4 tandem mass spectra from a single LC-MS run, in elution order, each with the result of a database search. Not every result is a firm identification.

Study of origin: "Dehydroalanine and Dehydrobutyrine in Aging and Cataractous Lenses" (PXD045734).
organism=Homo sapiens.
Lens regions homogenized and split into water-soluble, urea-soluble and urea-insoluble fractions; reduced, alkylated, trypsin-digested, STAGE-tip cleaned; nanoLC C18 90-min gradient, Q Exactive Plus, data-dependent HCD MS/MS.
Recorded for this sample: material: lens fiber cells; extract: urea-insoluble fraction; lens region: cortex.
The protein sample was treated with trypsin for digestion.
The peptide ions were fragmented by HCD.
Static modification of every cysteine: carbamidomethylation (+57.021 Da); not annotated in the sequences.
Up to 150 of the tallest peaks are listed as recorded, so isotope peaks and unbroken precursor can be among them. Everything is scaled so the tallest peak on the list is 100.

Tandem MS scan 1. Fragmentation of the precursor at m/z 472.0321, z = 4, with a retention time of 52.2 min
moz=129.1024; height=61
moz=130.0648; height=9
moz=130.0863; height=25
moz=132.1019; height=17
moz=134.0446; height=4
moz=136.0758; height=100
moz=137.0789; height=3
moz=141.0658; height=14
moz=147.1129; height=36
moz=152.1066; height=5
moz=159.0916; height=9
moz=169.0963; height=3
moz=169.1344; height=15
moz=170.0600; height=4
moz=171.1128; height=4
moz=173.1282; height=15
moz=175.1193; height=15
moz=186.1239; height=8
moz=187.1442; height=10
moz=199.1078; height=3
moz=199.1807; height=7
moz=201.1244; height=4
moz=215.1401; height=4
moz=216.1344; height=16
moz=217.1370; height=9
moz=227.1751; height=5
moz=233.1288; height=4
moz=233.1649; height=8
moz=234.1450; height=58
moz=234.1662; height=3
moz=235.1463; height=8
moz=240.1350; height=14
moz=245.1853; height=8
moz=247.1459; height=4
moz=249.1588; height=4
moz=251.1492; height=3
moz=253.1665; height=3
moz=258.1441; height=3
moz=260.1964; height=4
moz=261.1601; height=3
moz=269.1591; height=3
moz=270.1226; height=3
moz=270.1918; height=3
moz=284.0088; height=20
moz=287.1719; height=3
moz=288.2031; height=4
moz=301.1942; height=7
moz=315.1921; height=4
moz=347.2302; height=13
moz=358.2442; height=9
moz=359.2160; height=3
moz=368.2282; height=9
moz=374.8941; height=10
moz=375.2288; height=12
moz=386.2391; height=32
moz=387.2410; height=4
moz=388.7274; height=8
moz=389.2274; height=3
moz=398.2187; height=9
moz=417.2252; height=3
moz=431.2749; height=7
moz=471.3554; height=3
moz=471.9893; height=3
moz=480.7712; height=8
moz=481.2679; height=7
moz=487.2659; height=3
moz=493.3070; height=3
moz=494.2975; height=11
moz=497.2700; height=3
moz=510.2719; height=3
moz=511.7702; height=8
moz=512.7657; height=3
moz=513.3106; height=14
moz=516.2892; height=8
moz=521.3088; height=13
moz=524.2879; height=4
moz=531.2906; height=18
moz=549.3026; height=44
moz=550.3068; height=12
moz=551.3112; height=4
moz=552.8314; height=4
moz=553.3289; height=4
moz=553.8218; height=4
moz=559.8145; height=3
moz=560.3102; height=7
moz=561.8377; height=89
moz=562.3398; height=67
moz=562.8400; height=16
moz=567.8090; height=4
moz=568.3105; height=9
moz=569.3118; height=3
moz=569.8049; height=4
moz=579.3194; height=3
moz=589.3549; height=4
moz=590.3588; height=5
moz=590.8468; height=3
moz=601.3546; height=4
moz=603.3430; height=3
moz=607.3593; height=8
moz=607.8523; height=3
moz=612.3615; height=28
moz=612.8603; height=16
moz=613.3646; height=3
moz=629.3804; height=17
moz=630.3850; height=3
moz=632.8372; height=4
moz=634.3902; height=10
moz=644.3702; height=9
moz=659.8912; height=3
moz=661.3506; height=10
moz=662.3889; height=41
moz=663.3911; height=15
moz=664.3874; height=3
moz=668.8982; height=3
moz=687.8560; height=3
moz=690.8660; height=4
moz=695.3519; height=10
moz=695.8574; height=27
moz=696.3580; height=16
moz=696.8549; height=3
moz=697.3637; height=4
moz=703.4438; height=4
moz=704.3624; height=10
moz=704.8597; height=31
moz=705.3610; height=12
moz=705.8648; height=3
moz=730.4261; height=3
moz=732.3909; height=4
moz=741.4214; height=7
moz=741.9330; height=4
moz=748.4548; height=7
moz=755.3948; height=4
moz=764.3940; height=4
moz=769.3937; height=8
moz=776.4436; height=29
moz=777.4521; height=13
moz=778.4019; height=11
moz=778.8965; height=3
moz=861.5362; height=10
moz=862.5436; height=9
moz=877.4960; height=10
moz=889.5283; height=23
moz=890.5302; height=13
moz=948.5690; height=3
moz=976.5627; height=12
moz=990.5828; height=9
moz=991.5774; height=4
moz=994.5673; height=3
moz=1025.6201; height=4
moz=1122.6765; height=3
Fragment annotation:
- 147.11: y1 +K
- 234.15: y2 +S
- 347.23: y3 +L
- 494.30: y4 +F
- 1025.62: y8
- 513.31: y8++
- 1122.68: y9 +P
- 561.84: y9++
- 374.89: y9+++
- 612.36: y10++ +T
- 668.90: y11++ +L
- 186.12: b2 +KG
- 287.17: b3 +T
- 386.24: b4 +V
- 549.30: b5 +Y
- 662.39: b6 +L
- 129.10: y1-H2O
- 130.09: y1-NH3
- 216.13: y2-H2O
- 590.36: y5-NH3
- 552.83: y9-H2O++
- 169.10: b2-NH3
- 269.16: b3-H2O
- 368.23: b4-H2O
- 531.29: b5-H2O
- 358.24: a4
- 521.31: a5
- 634.39: a6
- 171.11: internal TP-CO
- 173.13: internal TV-CO
- 187.14: internal LT-CO
- 199.11: internal TP
- 201.12: internal TV
- 215.14: internal LT
- 233.16: internal IF-CO
- 240.14: internal GTV-H2O
- 258.14: internal GTV
- 261.16: internal IF
- 417.23: internal PYR
- 516.29: internal PYRV
- 629.38: internal PYRVI
- 776.44: internal PYRVIF
- 136.08: imm Y
- 137.08: imm Y M+1
- 235.15: y2 M+1
- 375.23: y9+++ M+1
- 387.24: b4 M+1
- 550.31: b5 M+1
- 551.31: b5 M+2
- 553.33: y9-H2O++ M+1
- 562.34: y9++ M+1
- 562.84: y9++ M+2
- 612.86: y10++ M+1
- 613.36: y10++ M+2
- 630.39: internal PYRVI M+1
- 663.39: b6 M+1
- 777.45: internal PYRVIF M+1
Peptide call: KGTVYLTPYRVIFLSK (near certain)
Modified residues: none
Molecular formula: C91H145N21O22

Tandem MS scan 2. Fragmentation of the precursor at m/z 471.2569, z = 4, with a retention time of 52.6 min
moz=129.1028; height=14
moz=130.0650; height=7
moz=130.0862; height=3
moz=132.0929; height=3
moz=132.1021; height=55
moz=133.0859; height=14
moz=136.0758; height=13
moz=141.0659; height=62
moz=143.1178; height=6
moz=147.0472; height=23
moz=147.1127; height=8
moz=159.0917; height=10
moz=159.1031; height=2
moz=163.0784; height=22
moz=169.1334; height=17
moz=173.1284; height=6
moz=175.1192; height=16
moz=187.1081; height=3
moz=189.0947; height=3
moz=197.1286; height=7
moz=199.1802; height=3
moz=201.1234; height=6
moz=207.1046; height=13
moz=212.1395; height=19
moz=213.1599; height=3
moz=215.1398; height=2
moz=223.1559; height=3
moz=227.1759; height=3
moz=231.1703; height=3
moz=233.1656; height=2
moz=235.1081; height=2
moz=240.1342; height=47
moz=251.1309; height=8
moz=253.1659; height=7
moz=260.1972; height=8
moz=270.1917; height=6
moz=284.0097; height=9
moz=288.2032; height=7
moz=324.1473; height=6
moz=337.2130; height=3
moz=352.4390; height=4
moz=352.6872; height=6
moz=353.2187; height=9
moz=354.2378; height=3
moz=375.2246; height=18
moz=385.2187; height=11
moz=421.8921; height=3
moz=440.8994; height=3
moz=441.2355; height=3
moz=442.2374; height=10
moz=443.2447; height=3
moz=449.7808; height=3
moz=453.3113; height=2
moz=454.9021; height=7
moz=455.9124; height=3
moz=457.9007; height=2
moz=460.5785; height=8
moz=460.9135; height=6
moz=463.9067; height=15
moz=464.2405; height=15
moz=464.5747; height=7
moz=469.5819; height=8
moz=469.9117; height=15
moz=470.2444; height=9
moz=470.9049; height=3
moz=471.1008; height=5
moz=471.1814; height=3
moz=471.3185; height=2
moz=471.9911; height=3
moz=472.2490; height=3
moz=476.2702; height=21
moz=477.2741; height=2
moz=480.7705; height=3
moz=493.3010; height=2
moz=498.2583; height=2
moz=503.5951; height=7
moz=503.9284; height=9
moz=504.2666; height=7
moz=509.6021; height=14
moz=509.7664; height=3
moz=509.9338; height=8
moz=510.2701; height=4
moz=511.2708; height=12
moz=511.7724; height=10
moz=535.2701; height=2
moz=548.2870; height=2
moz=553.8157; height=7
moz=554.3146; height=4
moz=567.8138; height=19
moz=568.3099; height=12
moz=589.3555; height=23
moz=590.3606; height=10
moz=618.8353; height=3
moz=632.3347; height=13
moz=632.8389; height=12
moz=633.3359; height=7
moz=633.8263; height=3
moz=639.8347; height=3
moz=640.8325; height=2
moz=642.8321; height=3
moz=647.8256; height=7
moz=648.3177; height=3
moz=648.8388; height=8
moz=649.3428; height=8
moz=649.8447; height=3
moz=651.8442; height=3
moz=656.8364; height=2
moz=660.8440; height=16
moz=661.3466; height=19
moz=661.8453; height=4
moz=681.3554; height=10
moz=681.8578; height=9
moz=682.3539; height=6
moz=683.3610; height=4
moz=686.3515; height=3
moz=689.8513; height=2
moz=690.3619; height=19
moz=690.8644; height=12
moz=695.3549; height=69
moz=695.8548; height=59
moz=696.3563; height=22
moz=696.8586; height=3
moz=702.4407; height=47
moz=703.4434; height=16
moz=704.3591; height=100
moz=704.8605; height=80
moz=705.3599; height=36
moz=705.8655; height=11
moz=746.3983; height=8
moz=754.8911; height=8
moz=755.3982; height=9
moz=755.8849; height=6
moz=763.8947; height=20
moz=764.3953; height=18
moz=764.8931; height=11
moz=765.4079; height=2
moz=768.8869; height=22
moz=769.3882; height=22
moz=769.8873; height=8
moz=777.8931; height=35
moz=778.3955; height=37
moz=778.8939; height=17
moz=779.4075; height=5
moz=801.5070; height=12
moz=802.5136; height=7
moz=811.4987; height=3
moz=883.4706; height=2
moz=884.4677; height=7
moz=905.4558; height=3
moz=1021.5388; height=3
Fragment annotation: no assignments
Peptide call: no confident match

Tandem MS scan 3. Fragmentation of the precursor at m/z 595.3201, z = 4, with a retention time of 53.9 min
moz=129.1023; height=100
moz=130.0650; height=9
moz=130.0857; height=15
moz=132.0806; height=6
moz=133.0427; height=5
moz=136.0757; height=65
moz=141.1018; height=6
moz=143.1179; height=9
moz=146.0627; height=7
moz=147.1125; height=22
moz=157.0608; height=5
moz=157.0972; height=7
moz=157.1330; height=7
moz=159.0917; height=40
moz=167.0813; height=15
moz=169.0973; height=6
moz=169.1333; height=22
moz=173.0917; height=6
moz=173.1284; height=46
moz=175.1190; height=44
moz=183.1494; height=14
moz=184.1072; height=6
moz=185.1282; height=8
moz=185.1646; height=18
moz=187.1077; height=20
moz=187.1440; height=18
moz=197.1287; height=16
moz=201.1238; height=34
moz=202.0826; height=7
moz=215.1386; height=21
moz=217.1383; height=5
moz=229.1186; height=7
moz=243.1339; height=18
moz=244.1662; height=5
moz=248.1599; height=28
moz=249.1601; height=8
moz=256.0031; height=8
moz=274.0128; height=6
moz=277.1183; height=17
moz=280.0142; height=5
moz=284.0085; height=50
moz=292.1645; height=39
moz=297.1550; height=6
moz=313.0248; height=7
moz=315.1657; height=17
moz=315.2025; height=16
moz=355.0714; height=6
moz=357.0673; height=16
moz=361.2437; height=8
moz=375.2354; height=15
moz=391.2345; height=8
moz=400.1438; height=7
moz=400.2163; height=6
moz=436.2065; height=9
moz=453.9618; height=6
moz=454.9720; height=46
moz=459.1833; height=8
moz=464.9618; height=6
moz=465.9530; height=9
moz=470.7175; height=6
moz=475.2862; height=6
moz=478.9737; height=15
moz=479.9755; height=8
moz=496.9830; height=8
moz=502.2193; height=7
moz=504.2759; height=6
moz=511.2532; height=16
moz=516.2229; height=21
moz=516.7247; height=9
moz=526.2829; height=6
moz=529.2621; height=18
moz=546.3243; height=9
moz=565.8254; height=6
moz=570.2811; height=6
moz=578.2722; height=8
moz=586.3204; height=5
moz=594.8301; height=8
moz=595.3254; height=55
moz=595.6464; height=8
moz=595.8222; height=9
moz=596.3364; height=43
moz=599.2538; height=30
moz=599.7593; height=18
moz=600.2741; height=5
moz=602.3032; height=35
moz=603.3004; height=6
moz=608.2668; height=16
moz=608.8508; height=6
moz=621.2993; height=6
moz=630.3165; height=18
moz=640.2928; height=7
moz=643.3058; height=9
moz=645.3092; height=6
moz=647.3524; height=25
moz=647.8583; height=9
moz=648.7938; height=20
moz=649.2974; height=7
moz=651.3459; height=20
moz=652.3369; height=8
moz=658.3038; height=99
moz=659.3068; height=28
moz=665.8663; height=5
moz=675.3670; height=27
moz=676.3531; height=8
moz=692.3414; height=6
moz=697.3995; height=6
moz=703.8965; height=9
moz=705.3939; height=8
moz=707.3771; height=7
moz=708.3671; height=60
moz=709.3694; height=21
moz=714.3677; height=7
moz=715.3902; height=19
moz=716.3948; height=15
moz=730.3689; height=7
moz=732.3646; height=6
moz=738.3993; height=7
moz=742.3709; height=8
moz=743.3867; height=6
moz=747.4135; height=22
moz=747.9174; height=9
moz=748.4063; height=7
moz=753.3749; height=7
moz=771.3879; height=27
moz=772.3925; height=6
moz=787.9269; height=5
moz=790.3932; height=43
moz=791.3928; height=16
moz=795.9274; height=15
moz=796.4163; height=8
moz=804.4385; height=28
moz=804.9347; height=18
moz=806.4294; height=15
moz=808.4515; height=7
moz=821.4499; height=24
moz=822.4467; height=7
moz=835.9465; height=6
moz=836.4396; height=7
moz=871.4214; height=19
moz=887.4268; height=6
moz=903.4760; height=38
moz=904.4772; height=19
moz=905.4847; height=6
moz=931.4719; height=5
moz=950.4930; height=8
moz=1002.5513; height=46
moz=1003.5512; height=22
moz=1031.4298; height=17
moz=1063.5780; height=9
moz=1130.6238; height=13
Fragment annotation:
- 147.11: y1 +K
- 248.16: y2 +T
- 361.24: y3 +L
- 475.29: y4 +N
- 546.32: y5 +A
- 675.37: y6 +E
- 790.39: y7 +D
- 903.48: y8 +I
- 1002.55: y9 +V
- 565.83: y10++ +K
- 647.35: y11++ +Y
- 703.90: y12++ +L
- 747.41: y13++ +S
- 804.44: y14++ +N
- 400.22: b4
- 529.26: b5 +E
- 658.30: b6 +E
- 771.39: b7 +I
- 129.10: y1-H2O
- 130.09: y1-NH3
- 795.93: y14-NH3++
- 511.25: b5-H2O
- 640.29: b6-H2O
- 753.37: b7-H2O
- 297.16: internal INS-H2O
- 315.17: internal INS
- 391.23: internal YKV
- 136.08: imm Y
- 647.86: y11++ M+1
- 659.31: b6 M+1
- 747.92: y13++ M+1
- 772.39: b7 M+1
- 791.39: y7 M+1
- 804.93: y14++ M+1
- 904.48: y8 M+1
- 905.48: y8 M+2
- 1003.55: y9 M+1
Peptide call: KAAEEEINSLYKVIDEANLTK (near certain)
Modified residues: none
Molecular formula: C104H172N26O37
Likely also present: RHEFTAECPSVLELGFETVR (4+), giving y1 175.12, y3 375.24, y4 504.28, b4 570.28, y5 651.35, y6 708.37, y7 821.45, y8 950.49, b8 1031.43, y9 1063.58

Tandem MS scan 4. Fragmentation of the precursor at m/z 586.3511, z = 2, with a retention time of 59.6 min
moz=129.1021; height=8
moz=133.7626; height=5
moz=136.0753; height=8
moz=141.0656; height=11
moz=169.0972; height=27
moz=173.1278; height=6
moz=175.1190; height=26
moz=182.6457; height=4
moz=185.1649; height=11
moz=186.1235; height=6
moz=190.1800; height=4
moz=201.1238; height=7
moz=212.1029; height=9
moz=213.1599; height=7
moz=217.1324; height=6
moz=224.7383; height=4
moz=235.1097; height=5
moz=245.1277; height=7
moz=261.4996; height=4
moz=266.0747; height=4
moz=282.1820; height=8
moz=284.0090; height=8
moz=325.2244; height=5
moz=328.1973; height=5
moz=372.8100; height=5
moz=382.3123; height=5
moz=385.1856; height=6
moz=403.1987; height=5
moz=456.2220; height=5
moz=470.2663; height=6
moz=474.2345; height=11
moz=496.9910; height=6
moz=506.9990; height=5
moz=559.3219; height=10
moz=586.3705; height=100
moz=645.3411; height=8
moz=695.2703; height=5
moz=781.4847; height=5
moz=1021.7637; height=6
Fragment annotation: no assignments
Peptide call: no peptide assigned